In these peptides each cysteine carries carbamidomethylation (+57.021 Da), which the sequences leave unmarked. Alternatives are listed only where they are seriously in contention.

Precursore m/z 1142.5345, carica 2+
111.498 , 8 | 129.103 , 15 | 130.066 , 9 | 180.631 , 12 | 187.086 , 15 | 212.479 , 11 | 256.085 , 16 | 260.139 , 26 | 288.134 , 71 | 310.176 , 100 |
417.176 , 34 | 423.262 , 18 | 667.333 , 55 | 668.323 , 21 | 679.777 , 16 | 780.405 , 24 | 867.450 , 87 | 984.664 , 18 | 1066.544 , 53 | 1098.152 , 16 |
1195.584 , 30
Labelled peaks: 310.176: y2 +YK, 423.262: y3 +I, 667.333: y5 +DE, 780.405: y6 +I, 867.450: y7 +S, 1066.544: y9 +AQ, 1195.584: y10 +E, 288.134: b2 +TW, 417.176: b3 +E, 129.103: y1-H2O, 260.139: a2
Proposed sequence: TWELANNMQEAQSIDEIYK as its M+1 isotope (confidence 90%)
Chemical formula: C99H151N25O35S | Theoretical neutral mass: 2282.0525 Da | Share of listed intensity explained: 78% | Bond coverage: 9 of 18 | Protein's organism: Homo sapiens | Order not fixed by the main ion series: T1-W2, L4-Q9, A11-Q12, D15-E16, Y18-K19

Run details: Taxonomy: Homo sapiens. The proteins were cleaved with trypsin. The experiment used HCD for fragmentation.